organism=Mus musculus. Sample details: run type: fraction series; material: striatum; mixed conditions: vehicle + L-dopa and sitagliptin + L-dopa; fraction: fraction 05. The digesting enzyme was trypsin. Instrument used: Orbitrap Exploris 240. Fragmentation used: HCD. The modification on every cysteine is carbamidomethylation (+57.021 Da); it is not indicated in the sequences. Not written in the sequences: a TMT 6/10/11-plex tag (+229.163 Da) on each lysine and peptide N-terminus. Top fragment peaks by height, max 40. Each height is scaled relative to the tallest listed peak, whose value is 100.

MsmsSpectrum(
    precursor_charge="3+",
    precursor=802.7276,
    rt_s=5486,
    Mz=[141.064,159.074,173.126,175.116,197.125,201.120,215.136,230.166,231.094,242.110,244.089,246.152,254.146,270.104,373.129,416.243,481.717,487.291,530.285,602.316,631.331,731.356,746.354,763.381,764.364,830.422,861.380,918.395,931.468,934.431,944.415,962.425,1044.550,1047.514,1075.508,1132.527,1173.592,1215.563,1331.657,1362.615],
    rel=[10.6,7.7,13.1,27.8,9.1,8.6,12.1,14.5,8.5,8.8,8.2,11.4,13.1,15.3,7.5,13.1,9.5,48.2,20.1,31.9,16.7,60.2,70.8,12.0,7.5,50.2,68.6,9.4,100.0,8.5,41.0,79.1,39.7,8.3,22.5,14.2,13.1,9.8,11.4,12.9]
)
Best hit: WNTDN[Deamidated]TLGTEITVEDQLAR
Chance of being right: 0.99
Elemental formula: C100[13C]4H165N26[15N]O38
Monoisotopic mass: 2405.1913 Da
Intensity explained: 92%
Protein's organism: Mus musculus
Neutral mass: 2405.161 Da
Order not shown by the fragments: Q16-L17
Labelled peaks: GT-H2O internal (141.064), GT internal (159.074), TV-CO internal (173.126), y(1) (175.116), TL-H2O internal (197.125), TV internal (201.120), TL internal (215.136), cleaved tag (230.166), TE internal (231.094), DQ internal (244.089), y(2) (246.152), EDQ internal (373.129), b(1) (416.243), y(4) (487.291), b(2) (530.285), y(5) (602.316), b(3) (631.331), y(6) (731.356), b(4) (746.354), y(7) (830.422), b(5) (861.380), y(8) (931.468), a(6) (934.431), b(6)-H2O (944.415), b(6) (962.425), y(9) (1044.550), a(7) (1047.514), b(7) (1075.508), b(8) (1132.527), y(10) (1173.592), b(9)-H2O (1215.563), y(12) (1331.657), b(10) (1362.615)